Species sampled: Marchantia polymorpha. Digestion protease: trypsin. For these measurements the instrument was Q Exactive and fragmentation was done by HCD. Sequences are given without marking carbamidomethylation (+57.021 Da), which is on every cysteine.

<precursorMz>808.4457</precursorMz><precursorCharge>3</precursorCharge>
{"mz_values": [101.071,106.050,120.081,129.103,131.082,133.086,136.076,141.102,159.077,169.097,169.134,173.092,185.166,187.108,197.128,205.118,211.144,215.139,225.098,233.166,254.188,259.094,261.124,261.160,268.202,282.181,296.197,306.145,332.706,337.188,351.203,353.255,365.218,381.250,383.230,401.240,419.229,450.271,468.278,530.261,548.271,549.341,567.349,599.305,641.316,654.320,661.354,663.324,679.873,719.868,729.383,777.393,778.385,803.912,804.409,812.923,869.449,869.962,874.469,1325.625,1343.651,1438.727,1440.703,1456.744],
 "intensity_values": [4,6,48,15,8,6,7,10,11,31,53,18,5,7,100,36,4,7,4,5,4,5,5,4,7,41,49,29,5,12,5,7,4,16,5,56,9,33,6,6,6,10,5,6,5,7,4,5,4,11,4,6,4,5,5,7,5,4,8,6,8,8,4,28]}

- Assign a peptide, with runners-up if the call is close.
  SAFLELNVGSHTSLPALVSVPVVS
Confidence: very high, 99%
Runners-up: none in contention

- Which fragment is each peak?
  y(1) = 106.050, F immonium = 120.081, a(2) = 131.082, b(2) = 159.077, y(2)-H2O = 187.108, y(2) = 205.118, internal-LPA = 282.181, internal-VPV = 296.197, b(3) = 306.145, internal-PALV = 381.250, y(4)-H2O = 383.230, y(4) = 401.240, b(4) = 419.229, internal-PALVS = 468.278, b(5)-H2O = 530.261, b(5) = 548.271, internal-PALVSV = 567.349, b(6) = 661.354, b(13)-H2O^2+ = 663.324, b(14)-H2O^2+ = 719.868, b(16)-H2O^2+ = 803.912, b(16)-NH3^2+ = 804.409, b(16)^2+ = 812.923, b(8) = 874.469, b(13) = 1343.651, b(14)-H2O = 1438.727, b(14) = 1456.744

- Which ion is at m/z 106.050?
  Assignment for m/z 106.050: y(1), i.e. the last residue (S), charge 1+.